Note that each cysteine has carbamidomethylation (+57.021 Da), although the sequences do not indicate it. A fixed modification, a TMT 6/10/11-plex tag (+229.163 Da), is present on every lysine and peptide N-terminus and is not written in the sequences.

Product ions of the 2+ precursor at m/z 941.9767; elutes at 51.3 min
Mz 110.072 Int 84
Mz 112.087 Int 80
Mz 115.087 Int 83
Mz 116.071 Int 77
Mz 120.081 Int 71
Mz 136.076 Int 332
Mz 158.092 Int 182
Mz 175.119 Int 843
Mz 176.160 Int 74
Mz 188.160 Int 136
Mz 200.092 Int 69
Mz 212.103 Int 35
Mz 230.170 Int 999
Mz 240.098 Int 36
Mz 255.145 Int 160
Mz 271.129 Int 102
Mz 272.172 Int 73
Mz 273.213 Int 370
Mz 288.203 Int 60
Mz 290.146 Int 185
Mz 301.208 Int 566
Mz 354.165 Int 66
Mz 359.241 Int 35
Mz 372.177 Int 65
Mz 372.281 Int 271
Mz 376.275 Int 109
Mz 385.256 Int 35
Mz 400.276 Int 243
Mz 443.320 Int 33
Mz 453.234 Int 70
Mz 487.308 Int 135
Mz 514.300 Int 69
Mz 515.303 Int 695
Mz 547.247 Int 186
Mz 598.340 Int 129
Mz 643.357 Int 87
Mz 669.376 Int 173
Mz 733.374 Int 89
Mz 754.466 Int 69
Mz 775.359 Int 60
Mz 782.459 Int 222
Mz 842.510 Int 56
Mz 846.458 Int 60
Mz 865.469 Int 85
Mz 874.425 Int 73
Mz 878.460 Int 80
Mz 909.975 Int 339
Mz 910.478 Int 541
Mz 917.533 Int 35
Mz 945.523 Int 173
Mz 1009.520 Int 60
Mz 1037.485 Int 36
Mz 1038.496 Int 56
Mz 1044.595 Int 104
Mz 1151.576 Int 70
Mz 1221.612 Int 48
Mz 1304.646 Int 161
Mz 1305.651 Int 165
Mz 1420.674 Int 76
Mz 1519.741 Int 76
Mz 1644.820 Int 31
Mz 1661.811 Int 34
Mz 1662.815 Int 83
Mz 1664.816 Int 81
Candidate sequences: {"AVDM[Oxidation]ALYVVEQEDR": "almost certain"}
Modified residues: oxidation on M4 | Chemical formula: C78[13C]4H132N19[15N]O28S | Calculated mass: 1881.9345 Da | Precursor error: +2.3 ppm | Intensity explained: 75% | Backbone bonds with an ion: 11 of 13 | Species: Mus musculus | Order not fixed by the main ion series: V9-E10, Q11-E12
Annotation: 230.170 -> cleaved tag | 175.119 -> y(1) | 515.303 -> b(3) | 301.208 -> b(1) | 910.478 -> precursor-CH4SO++ iso1 | 273.213 -> a(1) | 909.975 -> precursor-CH4SO++ | 136.076 -> imm. Y | 372.281 -> a(2) | 400.276 -> b(2) | 782.459 -> b(6)-CH4SO | 547.247 -> y(4) | 290.146 -> y(2) | 158.092 -> y(1)-NH3 | 945.523 -> b(7)-CH4SO | 669.376 -> b(5)-CH4SO | 1305.651 -> y(11)-CH4SO iso1 | 1304.646 -> y(11)-CH4SO | 487.308 -> a(3) | 598.340 -> b(4)-CH4SO | 1044.595 -> b(8)-CH4SO | 733.374 -> b(5) | 112.087 -> imm. R-NH3 | 874.425 -> y(7) | 1009.520 -> b(7) | 846.458 -> b(6) | 775.359 -> y(6) | 1221.612 -> y(10) | 1037.485 -> y(8)

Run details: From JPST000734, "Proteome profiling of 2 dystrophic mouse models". The sample comes from Mus musculus. Sample details: strain: C57BL/6 background; material: tibialis anterior muscle; health: mixed: healthy and Duchenne muscular dystrophy models; multiplexed genotypes: wild type, mdx, mdx52 (3 mice each); fraction: IEF fraction 11. The peptides come from proteins digested with trypsin. Precursors were fragmented using HCD; instrument: Q Exactive.